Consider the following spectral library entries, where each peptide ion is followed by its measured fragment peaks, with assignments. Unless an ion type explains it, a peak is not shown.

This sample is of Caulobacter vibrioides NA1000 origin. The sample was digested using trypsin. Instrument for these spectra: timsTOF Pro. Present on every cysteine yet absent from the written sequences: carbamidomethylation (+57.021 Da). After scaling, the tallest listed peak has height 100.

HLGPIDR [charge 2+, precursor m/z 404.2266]
223.154 10 a2
251.148 9 b2
273.124 1 y2-NH3
290.147 6 y2
326.172 1 int(PID)
383.192 2 int(GPID)
483.257 7 y4-NH3
500.284 6 y4
500.297 5 b5-H2O
518.303 1 b5
540.274 12 y5-NH3
557.303 100 y5
653.364 3 y6-NH3
670.387 79 y6
Reliability: confident

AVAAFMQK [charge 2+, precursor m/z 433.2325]
242.150 22 b3
258.142 20 y2-NH3
290.149 33 int(AAF)
313.189 5 b4
350.156 3 int(AFM)
406.207 10 y3
407.173 7 int(FMQ)
536.258 3 y4-NH3
553.280 25 y4
624.317 41 y5
678.324 5 y6-NH3
695.352 100 y6
Reliability: confident

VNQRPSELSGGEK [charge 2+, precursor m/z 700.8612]
258.141 31 y2-H2O
276.155 19 y2
315.162 14 y3-H2O
316.149 13 y3-NH3
331.124 19 int(SGGE)
333.178 13 y3
390.199 15 y4
477.228 18 y5
498.275 53 b4
534.767 18 b10++
590.319 100 y6
594.300 15 y11++
594.802 15 y11++ isotope
651.325 15 y12++
719.356 14 y7
811.415 50 b7
886.430 20 y9-NH3
903.446 52 y9
924.484 21 b8
1011.509 47 b9
1169.588 13 y11-H2O
1187.599 26 y11
1254.607 85 b12
Reliability: confident

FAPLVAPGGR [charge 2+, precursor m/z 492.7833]
282.182 2 int(APL)
310.213 9 int(PLV)
369.188 14 y4-NH3
381.250 9 int(APLV)
386.213 39 y4
419.247 2 y9++
440.226 4 y5-NH3
457.250 46 y5
528.317 4 b5
556.320 100 y6
599.360 2 b6
669.405 30 y7
766.457 54 y8
837.492 3 y9
Reliability: confident

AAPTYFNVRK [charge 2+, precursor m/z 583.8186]
663.390 11 y5
826.444 6 y6
927.498 14 y7
1024.554 100 y8
1095.590 5 y9
Reliability: confident